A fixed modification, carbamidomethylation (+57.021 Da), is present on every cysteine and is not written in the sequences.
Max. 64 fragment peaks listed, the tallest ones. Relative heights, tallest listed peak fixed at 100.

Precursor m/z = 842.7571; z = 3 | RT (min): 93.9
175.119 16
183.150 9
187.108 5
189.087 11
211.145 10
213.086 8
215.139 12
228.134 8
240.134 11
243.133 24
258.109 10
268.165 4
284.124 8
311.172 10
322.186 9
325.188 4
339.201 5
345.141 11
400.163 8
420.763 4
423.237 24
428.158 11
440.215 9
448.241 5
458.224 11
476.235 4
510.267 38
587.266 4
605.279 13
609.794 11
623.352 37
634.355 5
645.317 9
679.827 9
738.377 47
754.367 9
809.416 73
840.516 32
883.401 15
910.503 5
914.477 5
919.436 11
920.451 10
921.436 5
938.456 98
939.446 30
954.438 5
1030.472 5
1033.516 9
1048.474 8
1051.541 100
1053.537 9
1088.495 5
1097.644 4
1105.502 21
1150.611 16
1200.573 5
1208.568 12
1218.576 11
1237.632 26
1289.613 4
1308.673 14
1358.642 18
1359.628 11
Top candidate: STSSLESNLEGLASVLEADLSTFR (confidence 99%)
PTMs: none
Formula: C107H176N28O42
Cleavages seen: 18 of 23
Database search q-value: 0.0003
Organism: Psylliodes chrysocephalus
Peak labels:
175.119 → y1
187.108 → internal-SV
189.087 → b2
215.139 → internal-LE-CO
228.134 → internal-NL
243.133 → internal-LE
258.109 → b3-H2O
322.186 → y2
345.141 → b4-H2O
423.237 → y3
448.241 → a5
458.224 → b5-H2O
476.235 → b5
510.267 → y4
587.266 → b6-H2O
605.279 → b6
623.352 → y5
738.377 → y6
809.416 → y7
919.436 → b9
920.451 → y8-H2O
921.436 → y8-NH3
938.456 → y8
1030.472 → b10-H2O
1033.516 → y9-H2O
1048.474 → b10
1051.541 → y9
1105.502 → b11
1150.611 → y10
1200.573 → b12-H2O
1218.576 → b12
1237.632 → y11
1289.613 → b13
1308.673 → y12
1358.642 → b14-H2O
1359.628 → b14-NH3

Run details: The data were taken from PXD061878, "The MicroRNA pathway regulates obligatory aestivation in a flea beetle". The sample was obtained from Psylliodes chrysocephalus. Sample conditions: material: whole body, adult females (pool of 4). Digestion: trypsin. MS/MS on Q Exactive, fragmentation by HCD.